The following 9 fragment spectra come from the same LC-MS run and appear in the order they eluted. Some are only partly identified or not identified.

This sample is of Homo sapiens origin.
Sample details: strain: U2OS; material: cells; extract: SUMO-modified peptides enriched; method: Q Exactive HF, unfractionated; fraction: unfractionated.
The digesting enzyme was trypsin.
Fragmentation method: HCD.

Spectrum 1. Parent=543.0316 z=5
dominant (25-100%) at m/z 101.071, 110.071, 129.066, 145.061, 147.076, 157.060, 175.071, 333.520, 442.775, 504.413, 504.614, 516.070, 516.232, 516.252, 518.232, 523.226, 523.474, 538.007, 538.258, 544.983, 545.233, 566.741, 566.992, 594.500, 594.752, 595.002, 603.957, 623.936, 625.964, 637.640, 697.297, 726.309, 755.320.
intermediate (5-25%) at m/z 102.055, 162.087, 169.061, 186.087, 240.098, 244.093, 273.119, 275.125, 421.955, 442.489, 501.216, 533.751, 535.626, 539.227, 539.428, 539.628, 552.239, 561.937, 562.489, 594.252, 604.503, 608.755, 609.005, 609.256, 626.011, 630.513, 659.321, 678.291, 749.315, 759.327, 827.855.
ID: SSSGQSSGYSQHGSGSGHSSGYGQHGSR with an M+1 precursor [0.90]
Mods: none | Backbone bonds with an ion: 9 of 27 | Order not shown by the fragments: S3-Q5, S10-Q11, G13-H18, S19-R28
Explained peaks: 518.232 -> y10²⁺, 759.327 -> y16²⁺, 827.855 -> y17²⁺, 552.239 -> y17³⁺, 623.936 -> y19³⁺, 678.291 -> y20³⁺, 697.297 -> y21³⁺, 726.309 -> y22³⁺, 755.320 -> y23³⁺, 175.071 -> b2, 157.060 -> b2-H2O, 244.093 -> b3-H2O, 147.076 -> a2, 539.227 -> parent-H2O⁵⁺, 539.428 -> parent-NH3⁵⁺, 273.119 -> int. SGQ, 101.071 -> imm Q, 110.071 -> imm H, 539.628 -> parent-NH3⁵⁺+i

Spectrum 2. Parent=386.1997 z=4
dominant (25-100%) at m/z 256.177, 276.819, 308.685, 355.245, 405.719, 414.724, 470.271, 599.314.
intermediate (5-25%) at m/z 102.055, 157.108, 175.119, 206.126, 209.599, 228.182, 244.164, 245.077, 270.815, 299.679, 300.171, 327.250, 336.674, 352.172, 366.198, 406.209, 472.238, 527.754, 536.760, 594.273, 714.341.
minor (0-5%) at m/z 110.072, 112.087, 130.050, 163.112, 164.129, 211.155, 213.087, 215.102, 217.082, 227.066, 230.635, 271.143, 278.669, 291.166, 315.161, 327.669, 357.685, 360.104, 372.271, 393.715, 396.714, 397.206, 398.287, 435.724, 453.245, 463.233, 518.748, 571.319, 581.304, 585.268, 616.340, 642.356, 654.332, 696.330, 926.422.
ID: RVVDEDPDERRR [0.99]
Mods: none | Backbone bonds with an ion: 9 of 11 | Order not shown by the fragments: R1-V2
Explained peaks: 175.119 -> y1, 244.164 -> y3²⁺, 163.112 -> y3³⁺, 308.685 -> y4²⁺, 206.126 -> y4³⁺, 366.198 -> y5²⁺, 414.724 -> y6²⁺, 276.819 -> y6³⁺, 472.238 -> y7²⁺, 315.161 -> y7³⁺, 536.760 -> y8²⁺, 594.273 -> y9²⁺, 256.177 -> b2, 355.245 -> b3, 470.271 -> b4, 599.314 -> b5, 714.341 -> b6, 926.422 -> b8, 157.108 -> y1-H2O, 299.679 -> y4-H2O²⁺, 300.171 -> y4-NH3²⁺, 357.685 -> y5-NH3²⁺, 405.719 -> y6-H2O²⁺, 463.233 -> y7-H2O²⁺, 527.754 -> y8-H2O²⁺, 585.268 -> y9-H2O²⁺, 453.245 -> b4-NH3, 581.304 -> b5-H2O, 696.330 -> b6-H2O, 228.182 -> a2, 327.250 -> a3, 571.319 -> a5, 213.087 -> int. DP, 215.102 -> int. VD, 217.082 -> int. DE-CO, 227.066 -> int. DE-H2O, 245.077 -> int. DE, 360.104 -> int. DED, 654.332 -> int. PDERR, 102.055 -> imm E, 112.087 -> imm R-NH3

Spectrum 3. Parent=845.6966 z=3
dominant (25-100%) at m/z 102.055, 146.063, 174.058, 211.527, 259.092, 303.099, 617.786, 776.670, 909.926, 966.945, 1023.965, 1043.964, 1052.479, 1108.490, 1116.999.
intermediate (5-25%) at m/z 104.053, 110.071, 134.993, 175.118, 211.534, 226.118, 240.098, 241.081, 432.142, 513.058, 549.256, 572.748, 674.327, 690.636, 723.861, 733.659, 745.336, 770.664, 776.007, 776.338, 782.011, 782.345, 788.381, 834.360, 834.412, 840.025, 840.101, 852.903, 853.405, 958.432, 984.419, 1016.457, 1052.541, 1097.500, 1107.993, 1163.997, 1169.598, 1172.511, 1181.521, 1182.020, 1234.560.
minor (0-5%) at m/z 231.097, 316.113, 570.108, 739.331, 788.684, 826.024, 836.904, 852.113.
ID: [Acetyl]-MEEGNNNEEVIHLNNFHC[Carbamidomethyl]HR [0.99]
Mods: acetylation on the N-terminus and carbamidomethylation on C18 | Backbone bonds with an ion: 14 of 19 | Order not shown by the fragments: N14-H19
Explained peaks: 175.118 -> y1, 984.419 -> y7, 1097.500 -> y8, 549.256 -> y8²⁺, 1234.560 -> y9, 617.786 -> y9²⁺, 674.327 -> y10²⁺, 723.861 -> y11²⁺, 788.381 -> y12²⁺, 852.903 -> y13²⁺, 909.926 -> y14²⁺, 966.945 -> y15²⁺, 1023.965 -> y16²⁺, 1052.479 -> y17²⁺, 1116.999 -> y18²⁺, 1181.521 -> y19²⁺, 174.058 -> b1, 303.099 -> b2, 432.142 -> b3, 776.338 -> b13²⁺, 958.432 -> y15-NH3²⁺, 1043.964 -> y17-NH3²⁺, 1107.993 -> y18-H2O²⁺, 1108.490 -> y18-NH3²⁺, 1172.511 -> y19-H2O²⁺, 146.063 -> a1, 840.025 -> parent-NH3³⁺, 231.097 -> int. EE-CO, 241.081 -> int. EE-H2O, 259.092 -> int. EE, 316.113 -> int. EEG, 102.055 -> imm E, 104.053 -> imm M, 110.071 -> imm H

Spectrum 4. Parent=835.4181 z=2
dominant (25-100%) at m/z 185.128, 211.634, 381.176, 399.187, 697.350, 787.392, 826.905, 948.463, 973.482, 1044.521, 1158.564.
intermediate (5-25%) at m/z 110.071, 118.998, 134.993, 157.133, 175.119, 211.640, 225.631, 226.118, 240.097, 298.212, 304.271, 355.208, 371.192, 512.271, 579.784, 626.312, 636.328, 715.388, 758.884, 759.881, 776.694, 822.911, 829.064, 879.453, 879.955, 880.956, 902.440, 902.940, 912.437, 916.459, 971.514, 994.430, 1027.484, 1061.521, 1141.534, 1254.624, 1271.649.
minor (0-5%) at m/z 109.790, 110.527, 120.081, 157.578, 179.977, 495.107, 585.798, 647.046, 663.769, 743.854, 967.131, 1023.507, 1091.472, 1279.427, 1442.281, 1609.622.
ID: [Gln->pyro-Glu]-QTSVLNAGNSVFNHAK [0.90]
Mods: cyclisation to pyroglutamate on the N-terminus | Backbone bonds with an ion: 7 of 15 | Order not shown by the fragments: Q1-V4, N9-S10, V11-N13, H14-K16
Explained peaks: 355.208 -> y3, 715.388 -> y6, 916.459 -> y8, 973.482 -> y9, 1044.521 -> y10, 1158.564 -> y11, 579.784 -> y11²⁺, 1271.649 -> y12, 636.328 -> y12²⁺, 399.187 -> b4, 512.271 -> b5, 626.312 -> b6, 697.350 -> b7, 1027.484 -> y10-NH3, 1141.534 -> y11-NH3, 1254.624 -> y12-NH3, 381.176 -> b4-H2O, 371.192 -> a4, 826.905 -> parent-NH3²⁺, 110.071 -> imm H, 120.081 -> imm F

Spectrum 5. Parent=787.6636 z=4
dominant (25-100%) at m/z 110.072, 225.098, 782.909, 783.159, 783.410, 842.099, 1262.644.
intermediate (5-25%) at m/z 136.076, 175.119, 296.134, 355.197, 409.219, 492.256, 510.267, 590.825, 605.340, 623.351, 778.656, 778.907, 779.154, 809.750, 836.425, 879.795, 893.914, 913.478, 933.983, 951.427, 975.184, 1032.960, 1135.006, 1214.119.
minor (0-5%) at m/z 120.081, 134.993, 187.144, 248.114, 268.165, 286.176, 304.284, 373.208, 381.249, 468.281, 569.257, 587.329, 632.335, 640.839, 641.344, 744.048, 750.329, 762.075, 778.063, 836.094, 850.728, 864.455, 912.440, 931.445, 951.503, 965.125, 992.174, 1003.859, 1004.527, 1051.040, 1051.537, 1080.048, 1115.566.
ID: HSALTIPPTAGPHPFASFHPGLNPLERER with an M+1 precursor [0.90]
Mods: none | Backbone bonds with an ion: 12 of 28 | Order not shown by the fragments: P8-G11, P12-H13, P14-H19, P20-L22, N23-E28
Explained peaks: 175.119 -> y1, 913.478 -> y7, 590.825 -> y10²⁺, 933.983 -> y16²⁺, 1051.040 -> y18²⁺, 1214.119 -> y22²⁺, 809.750 -> y22³⁺, 1262.644 -> y23²⁺, 842.099 -> y23³⁺, 879.795 -> y24³⁺, 1003.859 -> y28³⁺, 225.098 -> b2, 296.134 -> b3, 409.219 -> b4, 510.267 -> b5, 623.351 -> b6, 640.839 -> b13²⁺, 492.256 -> b5-H2O, 605.340 -> b6-H2O, 782.909 -> parent-H2O⁴⁺, 783.159 -> parent-NH3⁴⁺, 268.165 -> int. PGL, 286.176 -> int. ALT, 373.208 -> int. SALT, 110.072 -> imm H, 120.081 -> imm F, 641.344 -> b13²⁺+i, 783.410 -> parent-NH3⁴⁺+i, 1051.537 -> y18²⁺+i

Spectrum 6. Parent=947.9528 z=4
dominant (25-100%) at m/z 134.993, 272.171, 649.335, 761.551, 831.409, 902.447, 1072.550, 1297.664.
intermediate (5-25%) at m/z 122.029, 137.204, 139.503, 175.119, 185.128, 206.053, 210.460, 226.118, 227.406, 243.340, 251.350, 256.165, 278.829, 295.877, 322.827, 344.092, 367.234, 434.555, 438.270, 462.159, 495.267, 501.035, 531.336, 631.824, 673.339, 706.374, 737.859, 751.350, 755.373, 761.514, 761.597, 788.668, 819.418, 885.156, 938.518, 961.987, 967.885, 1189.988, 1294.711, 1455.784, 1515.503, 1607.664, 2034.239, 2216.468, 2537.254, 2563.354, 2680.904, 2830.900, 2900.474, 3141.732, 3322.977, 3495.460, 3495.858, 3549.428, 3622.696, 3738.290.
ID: ALASIYSPDHSSNNFSSSPSTPVGSPQGLAGTSQWPR with an M+1 precursor [0.50]; or ALASIYSPDHSSNN[Deamidated]FSSSPSTPVGSPQGLAGTSQWPR [0.20]; or ALASIYSPDHSSN[Deamidated]NFSSSPSTPVGSPQGLAGTSQWPR [0.20]
Explained peaks (first sequence): 175.119 -> y1, 272.171 -> y2, 673.339 -> y5, 831.409 -> y7, 902.447 -> y8, 1072.550 -> y10, 1297.664 -> y12, 649.335 -> y12²⁺, 819.418 -> y16²⁺, 961.987 -> y19²⁺, 185.128 -> b2, 256.165 -> b3, 706.374 -> b7, 438.270 -> b5-H2O, 226.118 -> int. PQ

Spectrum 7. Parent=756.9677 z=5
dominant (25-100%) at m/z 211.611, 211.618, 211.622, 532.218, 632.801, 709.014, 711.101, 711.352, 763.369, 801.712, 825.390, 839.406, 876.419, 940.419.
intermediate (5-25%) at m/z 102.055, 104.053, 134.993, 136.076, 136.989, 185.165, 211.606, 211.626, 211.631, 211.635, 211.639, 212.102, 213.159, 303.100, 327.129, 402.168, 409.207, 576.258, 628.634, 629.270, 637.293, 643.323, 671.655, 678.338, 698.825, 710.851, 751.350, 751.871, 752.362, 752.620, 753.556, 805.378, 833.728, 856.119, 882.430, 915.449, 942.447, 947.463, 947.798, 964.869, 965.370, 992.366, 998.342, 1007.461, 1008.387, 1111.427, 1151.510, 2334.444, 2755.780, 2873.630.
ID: DREMPPVDPNILDYIQPSTQDREHSGMNVNRR with an M+1 precursor [0.90]
Mods: none | Backbone bonds with an ion: 11 of 31 | Order not shown by the fragments: D1-M4, P6-V7, P9-N10, I15-Q16, P17-D21, R22-R32
Explained peaks: 678.338 -> y11²⁺, 942.447 -> y16²⁺, 628.634 -> y16³⁺, 709.014 -> y18³⁺, 763.369 -> y19³⁺, 801.712 -> y20³⁺, 839.406 -> y21³⁺, 947.463 -> y24³⁺, 532.218 -> b4, 629.270 -> b5, 825.390 -> b7, 940.419 -> b8, 1151.510 -> b10, 576.258 -> b10²⁺, 632.801 -> b11²⁺, 915.449 -> y8-H2O, 876.419 -> b15-NH3²⁺, 212.102 -> int. PN, 327.129 -> int. DPN, 409.207 -> int. PPVD, 102.055 -> imm E, 104.053 -> imm M, 136.076 -> imm Y, 947.798 -> y24³⁺+i

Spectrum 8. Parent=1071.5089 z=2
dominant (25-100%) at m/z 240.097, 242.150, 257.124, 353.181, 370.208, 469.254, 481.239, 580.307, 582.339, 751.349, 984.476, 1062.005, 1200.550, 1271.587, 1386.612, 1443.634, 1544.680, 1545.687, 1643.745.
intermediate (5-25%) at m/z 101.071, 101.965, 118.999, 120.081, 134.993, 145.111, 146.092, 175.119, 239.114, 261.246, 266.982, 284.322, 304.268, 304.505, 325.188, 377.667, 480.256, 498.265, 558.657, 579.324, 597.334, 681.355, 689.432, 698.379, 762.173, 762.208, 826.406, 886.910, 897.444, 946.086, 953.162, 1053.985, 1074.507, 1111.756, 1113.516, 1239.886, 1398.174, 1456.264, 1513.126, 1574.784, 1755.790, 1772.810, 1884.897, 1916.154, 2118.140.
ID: QQLQVTGDASESAEDIFFR with an M+1 precursor [0.90]
Mods: none | Backbone bonds with an ion: 15 of 18 | Order not shown by the fragments: E14-D15
Explained peaks: 175.119 -> y1, 469.254 -> y3, 582.339 -> y4, 826.406 -> y6, 897.444 -> y7, 984.476 -> y8, 1113.516 -> y9, 1200.550 -> y10, 1271.587 -> y11, 1386.612 -> y12, 1443.634 -> y13, 1544.680 -> y14, 1643.745 -> y15, 1884.897 -> y17, 257.124 -> b2, 370.208 -> b3, 498.265 -> b4, 597.334 -> b5, 698.379 -> b6, 239.114 -> b2-H2O, 240.097 -> b2-NH3, 353.181 -> b3-NH3, 480.256 -> b4-H2O, 481.239 -> b4-NH3, 579.324 -> b5-H2O, 580.307 -> b5-NH3, 681.355 -> b6-NH3, 101.071 -> a1, 1062.005 -> parent-H2O²⁺, 242.150 -> int. QL, 120.081 -> imm F, 1545.687 -> y14+i

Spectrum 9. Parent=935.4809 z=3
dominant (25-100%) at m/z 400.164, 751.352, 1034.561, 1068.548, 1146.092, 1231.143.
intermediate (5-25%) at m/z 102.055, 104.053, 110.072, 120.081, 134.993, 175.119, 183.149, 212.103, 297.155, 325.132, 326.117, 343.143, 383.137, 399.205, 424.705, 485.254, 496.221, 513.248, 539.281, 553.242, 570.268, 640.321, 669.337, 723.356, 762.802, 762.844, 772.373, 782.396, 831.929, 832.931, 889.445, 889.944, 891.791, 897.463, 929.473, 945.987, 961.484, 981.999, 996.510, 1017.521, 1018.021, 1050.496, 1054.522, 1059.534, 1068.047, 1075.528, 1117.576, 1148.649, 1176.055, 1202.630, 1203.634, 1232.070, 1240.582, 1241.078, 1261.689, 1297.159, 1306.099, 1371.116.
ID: NPMGIGVTATNFTTHNIPQTFTTAIR with an M+1 precursor [0.90]
Mods: none | Backbone bonds with an ion: 11 of 25 | Order not shown by the fragments: N1-P2, T10-H15, N16-I17, P18-I25
Explained peaks: 175.119 -> y1, 1034.561 -> y9, 1261.689 -> y11, 981.999 -> y17²⁺, 1017.521 -> y18²⁺, 1068.047 -> y19²⁺, 1117.576 -> y20²⁺, 1146.092 -> y21²⁺, 1202.630 -> y22²⁺, 1231.143 -> y23²⁺, 212.103 -> b2, 343.143 -> b3, 400.164 -> b4, 513.248 -> b5, 570.268 -> b6, 669.337 -> b7, 1059.534 -> y19-NH3²⁺, 325.132 -> b3-H2O, 326.117 -> b3-NH3, 383.137 -> b4-NH3, 496.221 -> b5-NH3, 553.242 -> b6-NH3, 485.254 -> a5, 929.473 -> parent-NH3³⁺, 399.205 -> int. PMGI, 104.053 -> imm M, 110.072 -> imm H, 120.081 -> imm F, 1018.021 -> y18²⁺+i, 1068.548 -> y19²⁺+i